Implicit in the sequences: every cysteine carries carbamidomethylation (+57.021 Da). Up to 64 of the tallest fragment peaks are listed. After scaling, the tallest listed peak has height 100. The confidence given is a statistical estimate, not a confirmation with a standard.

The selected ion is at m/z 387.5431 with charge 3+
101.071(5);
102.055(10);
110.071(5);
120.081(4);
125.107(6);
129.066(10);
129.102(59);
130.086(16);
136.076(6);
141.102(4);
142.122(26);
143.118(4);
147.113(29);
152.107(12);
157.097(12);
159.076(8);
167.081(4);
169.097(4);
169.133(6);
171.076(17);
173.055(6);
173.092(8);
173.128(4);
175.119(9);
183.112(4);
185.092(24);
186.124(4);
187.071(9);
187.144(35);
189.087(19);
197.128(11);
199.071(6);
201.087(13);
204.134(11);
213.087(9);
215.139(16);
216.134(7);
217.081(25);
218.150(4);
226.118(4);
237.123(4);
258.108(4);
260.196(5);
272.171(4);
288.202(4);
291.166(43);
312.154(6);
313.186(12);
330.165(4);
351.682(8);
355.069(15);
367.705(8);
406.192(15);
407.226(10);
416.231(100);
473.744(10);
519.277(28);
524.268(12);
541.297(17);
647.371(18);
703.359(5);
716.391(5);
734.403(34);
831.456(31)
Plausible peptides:
1) LTDPSKLDSGK (prob. 99%)
Formula: C49H85N13O19
Theoretical neutral mass: 1159.6085 Da
Explained intensity: 73%
Backbone bonds with an ion: 10 of 10
Measured neutral mass: 1159.607 Da
Order taken from the database: none
Peak identities: 416.23 y8++, 129.10 y1-H2O, 291.17 y3, 187.14 a2, 734.40 y7, 831.46 y8, 147.11 y1, 519.28 y5, 217.08 internal TD, 185.09 internal PS, 189.09 internal TD-CO, 647.37 y6, 541.30 internal PSKLD, 215.14 b2, 130.09 y1-NH3, 406.19 y4, 157.10 internal PS-CO, 313.19 internal PSK, 524.27 y10++, 197.13 b2-H2O, 204.13 y2, 473.74 y9++, 407.23 y8-H2O++, 213.09 internal DP, 367.71 y7++, 216.13 internal SK, 312.15 b3-H2O, 199.07 internal TD-H2O, 716.39 y7-H2O, 186.12 y2-H2O, 167.08 internal PS-H2O, 330.17 b3

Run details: The material is from Homo sapiens. The sample: method: strong cation exchange fractionation; extract: strong cation exchange peptide fraction; fraction: SCX fraction 3. Fragmentation mode: HCD.